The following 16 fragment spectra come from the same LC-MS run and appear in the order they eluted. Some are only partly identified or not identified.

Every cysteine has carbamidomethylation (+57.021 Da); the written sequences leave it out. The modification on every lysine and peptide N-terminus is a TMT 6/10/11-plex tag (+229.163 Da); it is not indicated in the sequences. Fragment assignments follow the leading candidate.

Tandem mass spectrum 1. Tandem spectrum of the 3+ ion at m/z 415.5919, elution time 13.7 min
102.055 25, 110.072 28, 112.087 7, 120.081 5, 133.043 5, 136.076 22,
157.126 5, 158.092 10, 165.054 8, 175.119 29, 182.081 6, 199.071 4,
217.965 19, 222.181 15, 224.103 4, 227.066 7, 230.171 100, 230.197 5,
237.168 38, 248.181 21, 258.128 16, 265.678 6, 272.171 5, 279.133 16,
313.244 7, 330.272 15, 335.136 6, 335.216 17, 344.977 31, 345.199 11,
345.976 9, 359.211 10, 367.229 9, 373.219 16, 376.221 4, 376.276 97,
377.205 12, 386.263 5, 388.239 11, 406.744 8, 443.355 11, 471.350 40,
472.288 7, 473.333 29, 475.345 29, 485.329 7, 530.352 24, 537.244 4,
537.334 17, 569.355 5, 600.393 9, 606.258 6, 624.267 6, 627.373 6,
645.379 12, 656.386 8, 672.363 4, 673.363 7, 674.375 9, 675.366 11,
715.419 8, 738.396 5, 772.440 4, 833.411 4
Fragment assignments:
230.17 → intact tag
265.68 → y3 2+
376.28 → y1
530.35 → y3
600.39 → b4
627.37 → y4-H2O
645.38 → y4
715.42 → b5
Assignment: SLLGDPGK, probability 0.65; else SLLGDGPK, probability 0.15

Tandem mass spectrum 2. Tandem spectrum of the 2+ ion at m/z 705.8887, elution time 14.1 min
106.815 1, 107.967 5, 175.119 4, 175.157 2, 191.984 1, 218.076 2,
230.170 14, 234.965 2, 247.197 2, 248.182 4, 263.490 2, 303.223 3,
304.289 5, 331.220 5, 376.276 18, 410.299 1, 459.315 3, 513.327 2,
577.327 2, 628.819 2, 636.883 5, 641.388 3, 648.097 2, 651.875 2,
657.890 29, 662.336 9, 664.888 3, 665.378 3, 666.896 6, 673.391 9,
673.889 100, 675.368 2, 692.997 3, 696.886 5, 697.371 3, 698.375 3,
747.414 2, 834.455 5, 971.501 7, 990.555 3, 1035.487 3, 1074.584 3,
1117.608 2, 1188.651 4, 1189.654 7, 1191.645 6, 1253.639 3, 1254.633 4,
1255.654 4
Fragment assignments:
230.17 → intact tag
303.22 → a1
331.22 → b1
376.28 → y1
513.33 → b3-CH4SO
577.33 → b3
673.89 → prec-CH4SO 2+
696.89 → prec-H2O 2+
697.37 → prec-NH3 2+
747.41 → y4
834.46 → y5
971.50 → b7-CH4SO
1035.49 → b7
Assignment: TM[Oxidation]VSQQDK, probability 0.90

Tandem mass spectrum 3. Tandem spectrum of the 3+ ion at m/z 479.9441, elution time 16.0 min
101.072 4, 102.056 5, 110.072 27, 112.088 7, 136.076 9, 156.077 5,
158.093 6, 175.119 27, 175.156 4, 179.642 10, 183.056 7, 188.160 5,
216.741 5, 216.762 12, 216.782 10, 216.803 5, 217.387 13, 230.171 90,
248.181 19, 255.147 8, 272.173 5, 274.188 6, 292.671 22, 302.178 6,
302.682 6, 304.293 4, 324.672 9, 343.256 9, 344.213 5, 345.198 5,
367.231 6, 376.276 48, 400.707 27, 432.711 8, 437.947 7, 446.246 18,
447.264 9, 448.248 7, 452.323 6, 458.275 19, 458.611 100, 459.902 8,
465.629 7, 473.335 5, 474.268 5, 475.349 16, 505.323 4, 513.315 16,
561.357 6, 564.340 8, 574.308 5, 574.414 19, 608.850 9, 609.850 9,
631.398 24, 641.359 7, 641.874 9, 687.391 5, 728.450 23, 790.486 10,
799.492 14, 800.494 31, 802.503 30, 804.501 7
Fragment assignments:
112.09 → Imm-R-NH3
230.17 → intact tag
324.67 → b3 2+
376.28 → y1
432.71 → b5 2+
458.61 → prec-CH4SO 3+
474.27 → prec-NH3 3+
475.35 → y2
574.41 → y3
790.49 → y5
Assignment: RM[Oxidation]DTDVVK, probability 0.90

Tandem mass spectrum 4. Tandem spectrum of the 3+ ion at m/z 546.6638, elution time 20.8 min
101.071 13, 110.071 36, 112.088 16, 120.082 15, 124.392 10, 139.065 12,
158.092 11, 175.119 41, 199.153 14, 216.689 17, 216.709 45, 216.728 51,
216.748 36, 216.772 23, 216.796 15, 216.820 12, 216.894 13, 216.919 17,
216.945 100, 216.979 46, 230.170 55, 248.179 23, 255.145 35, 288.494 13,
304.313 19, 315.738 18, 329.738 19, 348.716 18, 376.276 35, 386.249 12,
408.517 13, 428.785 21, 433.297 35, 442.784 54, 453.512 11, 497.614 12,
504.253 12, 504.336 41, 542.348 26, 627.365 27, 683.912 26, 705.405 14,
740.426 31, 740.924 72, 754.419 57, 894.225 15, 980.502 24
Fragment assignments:
101.07 → Imm-Q
112.09 → Imm-R-NH3
158.09 → y1-NH3
175.12 → y1
230.17 → intact tag
255.15 → y2-NH3
329.74 → b2 2+
442.78 → b4 2+
627.37 → b8 2+
683.91 → b9 2+
754.42 → y7
980.50 → y9
Assignment: KAPEPSQGLPR, probability 0.98

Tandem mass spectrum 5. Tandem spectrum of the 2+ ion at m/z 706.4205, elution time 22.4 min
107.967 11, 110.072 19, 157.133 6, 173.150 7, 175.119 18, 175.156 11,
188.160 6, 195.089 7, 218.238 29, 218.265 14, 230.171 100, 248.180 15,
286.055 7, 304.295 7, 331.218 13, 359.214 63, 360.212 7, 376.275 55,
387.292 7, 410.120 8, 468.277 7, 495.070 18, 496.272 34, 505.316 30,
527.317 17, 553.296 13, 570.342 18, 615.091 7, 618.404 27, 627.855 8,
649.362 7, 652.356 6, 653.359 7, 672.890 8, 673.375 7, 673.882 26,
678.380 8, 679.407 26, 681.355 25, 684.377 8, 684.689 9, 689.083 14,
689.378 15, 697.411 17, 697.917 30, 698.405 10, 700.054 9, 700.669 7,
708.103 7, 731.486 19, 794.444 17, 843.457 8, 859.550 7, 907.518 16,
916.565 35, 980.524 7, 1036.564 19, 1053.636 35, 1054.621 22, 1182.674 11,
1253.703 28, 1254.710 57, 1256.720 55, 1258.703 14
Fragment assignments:
110.07 → Imm-H
195.09 → HG internal
230.17 → intact tag
331.22 → a1
359.21 → b1
376.28 → y1
468.28 → a2
496.27 → b2
505.32 → y2
527.32 → y7 2+
553.30 → b3
618.40 → y3
653.36 → a4
681.36 → b4
697.41 → prec-H2O 2+
697.92 → prec-NH3 2+
731.49 → y4
794.44 → b5
859.55 → y5
907.52 → b6
916.57 → y6
1036.56 → b7
1053.64 → y7
Assignment: EHGQLLEK, probability 0.99

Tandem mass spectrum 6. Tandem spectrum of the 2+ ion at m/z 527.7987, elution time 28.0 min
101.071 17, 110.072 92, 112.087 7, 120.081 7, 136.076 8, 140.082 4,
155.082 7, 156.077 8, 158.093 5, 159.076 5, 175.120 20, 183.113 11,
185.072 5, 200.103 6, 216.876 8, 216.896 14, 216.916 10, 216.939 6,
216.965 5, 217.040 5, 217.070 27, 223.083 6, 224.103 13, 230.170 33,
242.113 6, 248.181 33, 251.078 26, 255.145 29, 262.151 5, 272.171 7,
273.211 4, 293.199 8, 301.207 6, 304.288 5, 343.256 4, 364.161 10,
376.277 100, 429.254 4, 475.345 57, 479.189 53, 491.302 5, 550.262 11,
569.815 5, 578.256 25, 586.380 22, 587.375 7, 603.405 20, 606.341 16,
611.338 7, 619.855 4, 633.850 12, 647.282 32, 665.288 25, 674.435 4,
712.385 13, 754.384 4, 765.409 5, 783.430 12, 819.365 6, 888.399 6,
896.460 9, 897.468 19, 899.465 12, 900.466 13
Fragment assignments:
112.09 → Imm-R-NH3
120.08 → Imm-F
136.08 → Imm-Y
158.09 → y1-NH3
175.12 → y1
230.17 → intact tag
255.15 → y2-NH3
272.17 → y2
273.21 → a1
301.21 → b1
611.34 → b3
712.39 → b4
754.38 → y6
765.41 → b5-H2O
783.43 → b5
Assignment: AYFTAPR, probability 0.90

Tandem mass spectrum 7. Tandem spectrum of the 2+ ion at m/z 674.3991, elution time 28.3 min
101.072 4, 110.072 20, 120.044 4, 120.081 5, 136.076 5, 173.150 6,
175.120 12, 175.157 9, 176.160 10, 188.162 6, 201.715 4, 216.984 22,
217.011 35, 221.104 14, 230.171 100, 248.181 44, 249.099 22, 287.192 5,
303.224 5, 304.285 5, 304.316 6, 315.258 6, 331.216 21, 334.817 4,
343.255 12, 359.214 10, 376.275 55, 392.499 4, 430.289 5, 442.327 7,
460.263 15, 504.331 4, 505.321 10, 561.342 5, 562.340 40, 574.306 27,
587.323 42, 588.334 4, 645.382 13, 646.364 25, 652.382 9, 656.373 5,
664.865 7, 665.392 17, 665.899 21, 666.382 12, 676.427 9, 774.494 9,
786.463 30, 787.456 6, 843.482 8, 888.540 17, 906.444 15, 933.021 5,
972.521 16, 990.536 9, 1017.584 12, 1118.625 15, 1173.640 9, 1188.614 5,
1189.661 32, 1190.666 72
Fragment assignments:
101.07 → Imm-Q
230.17 → intact tag
303.22 → a1
331.22 → b1
376.28 → y1
505.32 → y2
562.34 → y3
574.31 → b3
665.39 → prec-H2O 2+
665.90 → prec-H2O 2+ isotope
774.49 → y5
786.46 → b5
843.48 → b6
972.52 → b7
1017.58 → y7
Assignment: TQDVLGEK, probability 0.85

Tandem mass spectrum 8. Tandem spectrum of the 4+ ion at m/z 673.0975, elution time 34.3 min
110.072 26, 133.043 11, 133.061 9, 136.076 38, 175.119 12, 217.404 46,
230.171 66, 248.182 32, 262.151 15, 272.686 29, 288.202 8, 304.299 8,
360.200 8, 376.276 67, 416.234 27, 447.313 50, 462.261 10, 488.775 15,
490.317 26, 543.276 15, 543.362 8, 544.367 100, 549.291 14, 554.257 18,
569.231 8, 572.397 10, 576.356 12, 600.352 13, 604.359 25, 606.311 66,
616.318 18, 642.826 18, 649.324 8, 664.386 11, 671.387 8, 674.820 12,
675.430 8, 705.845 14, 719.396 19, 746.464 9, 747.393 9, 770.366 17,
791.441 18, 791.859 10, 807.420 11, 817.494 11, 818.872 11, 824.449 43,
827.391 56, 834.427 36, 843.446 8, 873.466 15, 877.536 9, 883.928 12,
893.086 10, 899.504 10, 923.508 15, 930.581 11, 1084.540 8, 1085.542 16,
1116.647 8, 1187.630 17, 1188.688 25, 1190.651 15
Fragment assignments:
110.07 → Imm-H
136.08 → Imm-Y
230.17 → intact tag
376.28 → y1
462.26 → y6 2+
490.32 → y2
543.28 → b7 2+
569.23 → PNNEN internal
604.36 → y3
705.85 → b10 2+
770.37 → b11 2+
807.42 → y5-NH3
818.87 → b12-NH3 2+
824.45 → y5
827.39 → b12 2+
873.47 → b5
883.93 → b13 2+
923.51 → y6
1085.54 → b7
Assignment: YLTEHPDPNNENIVGYNNK, probability 0.99

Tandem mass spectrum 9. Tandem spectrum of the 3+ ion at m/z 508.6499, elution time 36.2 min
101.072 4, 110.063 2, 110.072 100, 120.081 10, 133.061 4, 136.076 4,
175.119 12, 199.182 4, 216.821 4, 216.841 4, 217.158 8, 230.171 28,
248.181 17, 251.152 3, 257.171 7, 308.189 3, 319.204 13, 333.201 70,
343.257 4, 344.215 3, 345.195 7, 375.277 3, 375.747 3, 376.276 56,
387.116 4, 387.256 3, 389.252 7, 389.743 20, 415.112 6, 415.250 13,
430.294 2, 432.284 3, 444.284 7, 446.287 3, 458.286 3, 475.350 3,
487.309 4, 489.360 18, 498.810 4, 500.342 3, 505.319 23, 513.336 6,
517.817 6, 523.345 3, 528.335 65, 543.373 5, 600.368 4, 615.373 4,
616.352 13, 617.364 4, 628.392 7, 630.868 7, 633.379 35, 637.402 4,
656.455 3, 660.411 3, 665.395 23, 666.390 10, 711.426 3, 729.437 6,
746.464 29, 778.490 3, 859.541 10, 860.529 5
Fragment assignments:
101.07 → Imm-Q
110.07 → Imm-H
230.17 → intact tag
251.15 → LH internal
308.19 → y3-H2O 2+
333.20 → b4 2+
344.22 → b1
376.28 → y1
387.26 → a2
389.74 → b5 2+
415.25 → b2
446.29 → b6 2+
487.31 → y2-H2O
498.81 → y6 2+
500.34 → a3
505.32 → y2
528.34 → b3
615.37 → y3-H2O
616.35 → y3-NH3
633.38 → y3
637.40 → a4
665.40 → b4
729.44 → y4-NH3
746.46 → y4
859.54 → y5
Assignment: NALHLLQEK, probability 0.99

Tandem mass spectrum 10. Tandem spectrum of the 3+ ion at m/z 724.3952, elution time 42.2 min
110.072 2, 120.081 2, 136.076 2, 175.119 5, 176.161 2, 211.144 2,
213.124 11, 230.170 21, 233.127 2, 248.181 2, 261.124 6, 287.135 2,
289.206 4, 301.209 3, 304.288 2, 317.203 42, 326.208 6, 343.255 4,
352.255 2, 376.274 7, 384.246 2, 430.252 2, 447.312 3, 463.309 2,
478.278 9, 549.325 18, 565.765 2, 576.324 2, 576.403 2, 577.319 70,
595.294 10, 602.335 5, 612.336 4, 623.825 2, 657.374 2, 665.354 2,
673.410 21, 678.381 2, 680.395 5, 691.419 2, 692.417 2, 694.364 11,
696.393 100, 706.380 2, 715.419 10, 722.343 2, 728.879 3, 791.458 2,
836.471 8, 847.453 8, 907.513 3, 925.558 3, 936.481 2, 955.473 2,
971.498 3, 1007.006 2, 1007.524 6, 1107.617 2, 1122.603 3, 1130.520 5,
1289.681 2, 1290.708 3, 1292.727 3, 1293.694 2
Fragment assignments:
120.08 → Imm-F
175.12 → y1
230.17 → intact tag
301.21 → b1
430.25 → b2
478.28 → y4
565.77 → y10-NH3 2+
602.34 → b4
715.42 → b5
722.34 → y6
728.88 → y13 2+
847.45 → b14 2+
925.56 → b7
1130.52 → y10-NH3
Assignment: AEATIPLVPGRDEDFVGR, probability 0.90

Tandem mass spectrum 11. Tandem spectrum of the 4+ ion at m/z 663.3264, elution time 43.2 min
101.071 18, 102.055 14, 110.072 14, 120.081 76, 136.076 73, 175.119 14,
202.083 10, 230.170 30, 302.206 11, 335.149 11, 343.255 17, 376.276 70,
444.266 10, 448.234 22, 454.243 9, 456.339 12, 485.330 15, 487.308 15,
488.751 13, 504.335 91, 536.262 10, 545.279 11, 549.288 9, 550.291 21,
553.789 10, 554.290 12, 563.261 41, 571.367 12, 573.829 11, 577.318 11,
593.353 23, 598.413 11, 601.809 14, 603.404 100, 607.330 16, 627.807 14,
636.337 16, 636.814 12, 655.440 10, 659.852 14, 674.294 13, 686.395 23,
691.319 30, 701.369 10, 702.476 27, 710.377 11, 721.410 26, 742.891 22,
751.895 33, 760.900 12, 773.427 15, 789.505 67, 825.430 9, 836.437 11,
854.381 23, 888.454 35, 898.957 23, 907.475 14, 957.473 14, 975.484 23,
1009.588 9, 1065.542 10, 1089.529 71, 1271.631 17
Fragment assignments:
101.07 → Imm-Q
102.06 → Imm-E
110.07 → Imm-H
120.08 → Imm-F
136.08 → Imm-Y
175.12 → y1
230.17 → intact tag
335.15 → y2
343.26 → b1
448.23 → y3
485.33 → b3
563.26 → y4
573.83 → b10 2+
598.41 → b4
655.44 → b5
659.85 → b12 2+
674.29 → y5-NH3
691.32 → y5
701.37 → b13-H2O 2+
710.38 → b13 2+
751.90 → b14-H2O 2+
760.90 → b14 2+
825.43 → b15-H2O 2+
854.38 → y6
898.96 → b16 2+
1009.59 → b9
Assignment: LAALGPEGAHGDTTFEYQDLCR, probability 0.99

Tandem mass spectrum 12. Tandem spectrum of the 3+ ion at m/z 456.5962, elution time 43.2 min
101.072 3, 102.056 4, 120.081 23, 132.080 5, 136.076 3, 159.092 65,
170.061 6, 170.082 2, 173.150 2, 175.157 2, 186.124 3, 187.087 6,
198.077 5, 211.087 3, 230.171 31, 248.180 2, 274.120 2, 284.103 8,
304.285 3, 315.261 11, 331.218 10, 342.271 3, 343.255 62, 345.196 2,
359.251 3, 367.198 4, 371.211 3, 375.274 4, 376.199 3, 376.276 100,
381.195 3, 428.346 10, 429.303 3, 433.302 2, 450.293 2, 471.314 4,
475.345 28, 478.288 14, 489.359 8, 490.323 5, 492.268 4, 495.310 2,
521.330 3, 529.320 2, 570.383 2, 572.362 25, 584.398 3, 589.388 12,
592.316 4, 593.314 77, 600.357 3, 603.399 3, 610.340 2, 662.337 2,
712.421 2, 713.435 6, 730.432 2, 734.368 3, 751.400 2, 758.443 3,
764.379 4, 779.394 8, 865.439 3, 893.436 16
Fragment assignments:
120.08 → Imm-F
159.09 → Imm-W
230.17 → intact tag
331.22 → b1
359.25 → y1-NH3
376.28 → y1
450.29 → a2
475.35 → y2
478.29 → b2
572.36 → y3-NH3
589.39 → y3
593.31 → b3
751.40 → a4
758.44 → y4-NH3
779.39 → b4
865.44 → a5
893.44 → b5
Assignment: TFDWNVK, probability 0.99

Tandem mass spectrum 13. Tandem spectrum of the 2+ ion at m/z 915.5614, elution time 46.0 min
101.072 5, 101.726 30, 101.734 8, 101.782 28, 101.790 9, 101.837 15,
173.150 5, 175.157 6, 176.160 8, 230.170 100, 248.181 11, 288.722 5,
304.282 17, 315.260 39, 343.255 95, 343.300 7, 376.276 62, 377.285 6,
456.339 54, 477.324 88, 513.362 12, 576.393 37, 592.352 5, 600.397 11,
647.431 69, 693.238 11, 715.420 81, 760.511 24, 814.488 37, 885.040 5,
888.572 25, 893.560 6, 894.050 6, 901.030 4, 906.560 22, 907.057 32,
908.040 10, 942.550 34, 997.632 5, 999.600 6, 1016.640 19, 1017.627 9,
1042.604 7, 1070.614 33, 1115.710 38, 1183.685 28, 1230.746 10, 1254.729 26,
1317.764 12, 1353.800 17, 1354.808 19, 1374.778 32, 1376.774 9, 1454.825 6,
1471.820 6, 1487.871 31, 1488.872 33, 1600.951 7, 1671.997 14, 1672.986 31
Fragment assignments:
101.07 → Imm-Q
230.17 → intact tag
315.26 → a1
343.26 → b1
376.28 → y1
456.34 → b2
477.32 → y2
513.36 → b3
576.39 → y3
600.40 → b4
647.43 → y4
715.42 → b5
760.51 → y5
814.49 → b6
888.57 → y6
906.56 → prec-H2O 2+
907.06 → prec-NH3 2+
942.55 → b7
999.60 → y7-NH3
1016.64 → y7
1070.61 → b8
1115.71 → y8
1183.69 → b9
1254.73 → b10
1317.76 → y10
1353.80 → b11
1354.81 → b11 isotope
1374.78 → y11
1487.87 → y12
1488.87 → y12 isotope
Assignment: ILGSDVQQIAVTK, probability 0.99

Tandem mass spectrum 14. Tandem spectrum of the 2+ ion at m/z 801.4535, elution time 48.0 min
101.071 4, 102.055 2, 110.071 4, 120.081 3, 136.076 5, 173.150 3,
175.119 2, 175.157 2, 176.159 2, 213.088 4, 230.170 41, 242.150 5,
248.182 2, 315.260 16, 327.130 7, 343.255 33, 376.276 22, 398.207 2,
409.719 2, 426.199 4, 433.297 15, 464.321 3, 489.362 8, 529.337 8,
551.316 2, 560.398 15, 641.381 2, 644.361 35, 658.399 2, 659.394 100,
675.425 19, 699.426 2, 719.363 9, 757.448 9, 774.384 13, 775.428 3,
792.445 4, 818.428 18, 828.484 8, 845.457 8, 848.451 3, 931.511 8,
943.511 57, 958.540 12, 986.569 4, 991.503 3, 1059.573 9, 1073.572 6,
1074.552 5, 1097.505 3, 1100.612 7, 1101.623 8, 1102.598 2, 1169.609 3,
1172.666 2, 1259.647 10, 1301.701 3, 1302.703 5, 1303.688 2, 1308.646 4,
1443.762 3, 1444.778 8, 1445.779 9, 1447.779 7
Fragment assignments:
102.06 → Imm-E
213.09 → DP internal
230.17 → intact tag
315.26 → a1
343.26 → b1
376.28 → y1
433.30 → y2
529.34 → b2
641.38 → y4-H2O
644.36 → b3
659.39 → y4
757.45 → b4
792.45 → prec-H2O 2+
828.48 → b5
845.46 → y6
943.51 → b6
958.54 → y7
1073.57 → y8
1169.61 → b8
1259.65 → y9
Assignment: IWDLADPEGK, probability 0.99

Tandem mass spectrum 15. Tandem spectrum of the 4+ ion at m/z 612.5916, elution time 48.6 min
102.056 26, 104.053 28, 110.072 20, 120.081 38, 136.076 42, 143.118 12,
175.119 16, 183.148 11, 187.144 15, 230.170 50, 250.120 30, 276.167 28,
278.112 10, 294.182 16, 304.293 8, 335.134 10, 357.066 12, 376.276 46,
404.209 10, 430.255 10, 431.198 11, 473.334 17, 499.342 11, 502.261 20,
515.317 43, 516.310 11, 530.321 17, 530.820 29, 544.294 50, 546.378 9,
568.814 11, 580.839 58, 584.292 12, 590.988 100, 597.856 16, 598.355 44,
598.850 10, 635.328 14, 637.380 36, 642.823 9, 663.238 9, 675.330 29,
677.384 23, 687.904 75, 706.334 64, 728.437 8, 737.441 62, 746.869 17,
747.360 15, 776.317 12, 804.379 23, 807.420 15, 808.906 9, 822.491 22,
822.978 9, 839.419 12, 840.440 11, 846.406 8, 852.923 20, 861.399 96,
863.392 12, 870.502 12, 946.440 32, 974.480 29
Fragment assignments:
102.06 → Imm-E
104.05 → Imm-M
175.12 → y1
230.17 → intact tag
276.17 → y2
430.26 → b2
431.20 → MEGI internal
502.26 → y4
515.32 → y7 2+
544.29 → b3
580.84 → y8 2+
637.38 → y9 2+
675.33 → b4
687.90 → y10 2+
728.44 → y11-H2O 2+
737.44 → y11 2+
804.38 → b5
822.49 → y13 2+
861.40 → b6
974.48 → b7
Assignment: EANMEGIVTIMGLKPETR, probability 0.99

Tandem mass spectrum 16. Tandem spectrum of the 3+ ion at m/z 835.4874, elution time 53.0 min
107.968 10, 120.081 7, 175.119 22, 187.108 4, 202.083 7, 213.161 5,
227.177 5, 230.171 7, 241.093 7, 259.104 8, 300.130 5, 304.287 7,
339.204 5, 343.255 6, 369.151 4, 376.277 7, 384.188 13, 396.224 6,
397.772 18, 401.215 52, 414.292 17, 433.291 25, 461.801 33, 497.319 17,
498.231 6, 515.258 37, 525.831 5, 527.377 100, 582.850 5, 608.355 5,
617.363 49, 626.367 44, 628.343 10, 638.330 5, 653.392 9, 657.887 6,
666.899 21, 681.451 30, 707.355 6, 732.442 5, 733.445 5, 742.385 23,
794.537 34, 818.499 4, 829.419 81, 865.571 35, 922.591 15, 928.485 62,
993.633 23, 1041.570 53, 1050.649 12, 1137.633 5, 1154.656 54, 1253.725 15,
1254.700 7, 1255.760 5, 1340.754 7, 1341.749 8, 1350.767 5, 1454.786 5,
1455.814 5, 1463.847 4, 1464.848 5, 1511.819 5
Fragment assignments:
175.12 → y1
187.11 → SV internal
202.08 → NS internal
213.16 → VL internal
227.18 → LL internal
230.17 → intact tag
241.09 → GNS-H2O internal
259.10 → GNS internal
300.13 → GAGN internal
339.20 → AIPG internal
343.26 → b1
384.19 → y3-NH3
396.22 → PGLAG internal
401.22 → y3
414.29 → b2
498.23 → y4-NH3
515.26 → y4
527.38 → b3
628.34 → y5
681.45 → b5
742.39 → y6
794.54 → b6
829.42 → y7
865.57 → b7
922.59 → b8
928.49 → y8
993.63 → b9
1041.57 → y9
1050.65 → b10
1137.63 → y10-NH3
1154.66 → y10
1253.73 → y11
1340.75 → y12
1341.75 → y12 isotope
1454.79 → y13
1511.82 → y14
Assignment: IAIPGLAGAGNSVLLVSNLNPER, probability 0.99

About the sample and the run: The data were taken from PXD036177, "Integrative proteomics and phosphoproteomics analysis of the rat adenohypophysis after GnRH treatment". This one is from Rattus norvegicus. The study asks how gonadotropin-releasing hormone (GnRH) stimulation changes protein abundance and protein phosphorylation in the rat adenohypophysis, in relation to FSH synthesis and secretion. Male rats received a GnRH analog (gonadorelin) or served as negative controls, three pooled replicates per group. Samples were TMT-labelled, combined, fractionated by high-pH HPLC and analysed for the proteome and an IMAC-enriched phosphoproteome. Sample details: material: adenohypophysis; multiplexed conditions: negative control and GnRH (gonadorelin) treated. Protease for the digest: trypsin. Run on Q Exactive HF, fragmented with HCD.